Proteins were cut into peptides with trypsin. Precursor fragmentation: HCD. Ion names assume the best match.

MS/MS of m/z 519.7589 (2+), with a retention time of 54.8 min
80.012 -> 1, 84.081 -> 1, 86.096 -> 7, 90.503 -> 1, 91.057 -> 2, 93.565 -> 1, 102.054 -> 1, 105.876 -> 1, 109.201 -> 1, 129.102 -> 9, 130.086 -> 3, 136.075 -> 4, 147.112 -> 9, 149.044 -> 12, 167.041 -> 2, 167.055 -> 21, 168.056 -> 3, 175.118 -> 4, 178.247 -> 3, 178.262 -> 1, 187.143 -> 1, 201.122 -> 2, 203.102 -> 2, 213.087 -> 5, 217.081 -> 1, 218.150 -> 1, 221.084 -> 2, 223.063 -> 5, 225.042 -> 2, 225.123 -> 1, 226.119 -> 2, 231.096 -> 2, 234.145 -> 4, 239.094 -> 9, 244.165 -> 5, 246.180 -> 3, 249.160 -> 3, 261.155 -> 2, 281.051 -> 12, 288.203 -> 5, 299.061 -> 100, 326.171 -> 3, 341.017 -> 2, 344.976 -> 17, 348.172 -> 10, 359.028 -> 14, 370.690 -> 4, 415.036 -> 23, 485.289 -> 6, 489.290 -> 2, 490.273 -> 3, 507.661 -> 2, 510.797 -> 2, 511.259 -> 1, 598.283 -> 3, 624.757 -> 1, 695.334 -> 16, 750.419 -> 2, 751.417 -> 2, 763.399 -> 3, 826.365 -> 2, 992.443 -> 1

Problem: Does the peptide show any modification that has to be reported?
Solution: No, there is none to report.

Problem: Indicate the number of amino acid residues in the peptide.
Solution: It contains 9 residues.

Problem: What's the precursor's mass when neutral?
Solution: Applying (m/z − 1.00728) × 2 yields 1037.503 Da.

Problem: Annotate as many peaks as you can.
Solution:
y1: 147.11
y2: 261.16
y5: 598.28
y6: 695.33
y6++: 348.17
b2: 231.10
y1-H2O: 129.10
y1-NH3: 130.09
b2-H2O: 213.09
b3-H2O: 326.17
a1: 102.05
a2: 203.10
K-NH3 immonium: 84.08
L/I immonium: 86.10
Y immonium: 136.08

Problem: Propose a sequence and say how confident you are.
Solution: ETLPSSYNK, almost certain

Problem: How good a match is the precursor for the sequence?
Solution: Using the theoretical m/z of 519.7587, one obtains an error of +0.3 ppm.

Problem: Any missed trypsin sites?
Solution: Zero missed sites.

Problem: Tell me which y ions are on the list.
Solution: y1, y2, y5 and y6.